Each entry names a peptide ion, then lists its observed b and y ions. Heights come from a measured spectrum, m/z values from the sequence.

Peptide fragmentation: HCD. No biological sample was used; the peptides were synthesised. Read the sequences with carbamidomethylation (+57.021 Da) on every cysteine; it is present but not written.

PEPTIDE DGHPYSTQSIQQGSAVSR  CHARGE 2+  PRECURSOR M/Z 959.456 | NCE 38
175.119 17 y1
262.151 9 y2
310.115 100 b3
361.219 4 y3
407.167 6 b4
432.257 5 y4
519.289 4 y5
570.231 6 b5
576.310 17 y6
657.263 2 b6
704.369 14 y7
804.902 2 y15^2+
832.427 20 y8
945.511 12 y9
1032.543 26 y10
1160.602 12 y11
1261.650 10 y12
1348.682 17 y13
1511.745 5 y14
1608.798 9 y15

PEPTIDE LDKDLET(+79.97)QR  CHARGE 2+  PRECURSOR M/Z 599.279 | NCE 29
175.119 33 y1
229.118 22 b2
303.178 100 y2
357.213 23 b3
472.240 86 b4
485.224 91 y7^2+
542.737 66 y8^2+
585.324 38 b5
613.234 28 y4
714.367 17 b6
726.318 46 y5
841.345 84 y6
969.440 22 y7
1084.467 16 y8

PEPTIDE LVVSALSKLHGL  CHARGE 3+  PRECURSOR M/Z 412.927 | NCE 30
132.102 7 y1
189.123 16 y2
213.160 54 b2
326.182 60 y3
327.700 6 y6^2+
384.242 32 y7^2+
419.761 40 y8^2+
439.266 16 y4
463.277 91 y9^2+
470.297 4 b5
512.811 59 y10^2+
562.345 11 y11^2+
567.361 20 y5
654.393 100 y6
767.477 49 y7
838.515 47 y8
925.547 77 y9
1024.615 3 y10

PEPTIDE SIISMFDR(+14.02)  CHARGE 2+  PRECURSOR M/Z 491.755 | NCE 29
189.135 11 y1
201.123 47 b2
291.639 1 y4^2+
304.162 2 y2
314.207 4 b3
391.697 3 y6^2+
401.239 1 b4
451.230 12 y3
582.270 24 y4
669.302 95 y5
782.387 100 y6

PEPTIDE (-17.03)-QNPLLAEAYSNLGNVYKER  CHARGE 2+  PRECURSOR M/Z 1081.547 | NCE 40
175.119 18 y1
226.082 3 b2
304.162 6 y2
323.135 100 b3
432.257 6 y3
436.219 80 b4
549.303 19 b5
595.320 11 y4
620.340 9 b6
694.388 9 y5
749.383 3 b7
808.431 2 y6
865.453 14 y7
978.537 7 y8
1092.580 7 y9
1179.612 17 y10
1342.675 13 y11
1413.712 17 y12
1542.755 13 y13
1613.792 19 y14
1726.876 5 y15

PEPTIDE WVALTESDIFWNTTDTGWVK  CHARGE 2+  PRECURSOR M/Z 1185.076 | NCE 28
147.113 7 y1
246.181 9 y2
286.155 51 b2
357.192 80 b3
470.276 11 b4
489.282 20 y4
571.324 13 b5
590.330 17 y5
700.366 9 b6
705.357 12 y6
806.404 30 y7
902.425 37 b8
907.452 35 y8
1015.509 26 b9
1021.495 75 y9
1207.574 80 y10
1354.643 100 y11
1467.727 13 y12
1669.786 12 y14
1899.876 8 y16

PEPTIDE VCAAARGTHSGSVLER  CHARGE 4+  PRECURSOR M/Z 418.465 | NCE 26
175.119 7 y1
260.106 8 b2
304.162 3 y2
308.820 2 b9^3+
356.838 2 b11^3+
385.849 2 b12^3+
400.214 72 y11^3+
417.246 14 y3
442.733 2 y8^2+
447.573 4 y13^3+
462.727 1 b9^2+
471.252 45 y14^3+
506.243 1 b10^2+
516.314 6 y4
524.595 100 y15^3+
578.270 5 b12^2+
599.818 2 y11^2+
603.346 8 y5
635.337 5 y12^2+
660.367 15 y6
670.855 16 y13^2+
706.374 5 y14^2+
747.400 17 y7

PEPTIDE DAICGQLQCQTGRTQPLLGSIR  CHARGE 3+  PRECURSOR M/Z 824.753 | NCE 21
187.071 12 b2
300.155 29 b3
378.242 6 y7^2+
432.257 4 y4
460.186 15 b4
517.208 4 b5
545.341 2 y5
570.846 6 y10^2+
599.357 13 y11^2+
645.266 9 b6
649.881 11 y12^2+
713.910 7 y13^2+
744.838 7 b13^2+
755.477 33 y7
758.350 12 b7
793.925 32 y14^2+
795.362 3 b14^2+
857.954 48 y15^2+
859.391 21 b15^2+
883.536 3 y8
886.409 7 b8
907.917 2 b16^2+
914.497 40 y16^2+
978.526 16 y17^2+
984.584 4 y9
1007.037 84 y18^2+
1087.052 100 y19^2+
1143.594 6 y20^2+
1149.570 2 b21^2+